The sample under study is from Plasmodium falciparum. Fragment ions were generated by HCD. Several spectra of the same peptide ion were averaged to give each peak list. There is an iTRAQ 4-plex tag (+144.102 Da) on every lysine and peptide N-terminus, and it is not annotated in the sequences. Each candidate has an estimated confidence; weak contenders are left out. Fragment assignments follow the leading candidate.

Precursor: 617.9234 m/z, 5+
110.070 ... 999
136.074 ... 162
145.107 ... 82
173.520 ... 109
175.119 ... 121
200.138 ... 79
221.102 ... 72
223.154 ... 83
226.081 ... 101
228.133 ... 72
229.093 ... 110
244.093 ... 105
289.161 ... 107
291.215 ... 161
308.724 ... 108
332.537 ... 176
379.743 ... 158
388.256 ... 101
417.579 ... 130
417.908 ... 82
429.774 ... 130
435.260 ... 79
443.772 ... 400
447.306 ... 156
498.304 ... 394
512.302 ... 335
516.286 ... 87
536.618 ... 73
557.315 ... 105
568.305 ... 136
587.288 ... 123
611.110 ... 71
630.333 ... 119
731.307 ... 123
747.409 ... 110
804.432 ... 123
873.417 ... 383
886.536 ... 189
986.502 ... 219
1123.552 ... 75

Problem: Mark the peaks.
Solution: 175.119: y1; 289.161: y2; 516.286: y4; 630.333: y5; 873.417: y7; 986.502: y8; 1123.552: y9; 379.743: b4²⁺; 886.536: b5; 443.772: b5²⁺; 512.302: b6²⁺; 417.579: b8³⁺; 747.409: b10²⁺; 804.432: b11²⁺; 536.618: b11³⁺; 435.260: b5-NH3²⁺; 200.138: internal NI-CO; 226.081: internal NE-H2O; 228.133: internal NI; 229.093: internal NN; 244.093: internal NE; 110.070: imm(H); 145.107: tag ion; 417.908: b8³⁺ isotope

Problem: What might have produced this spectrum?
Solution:
* KNINQHINENNINQHINENNINR | 99%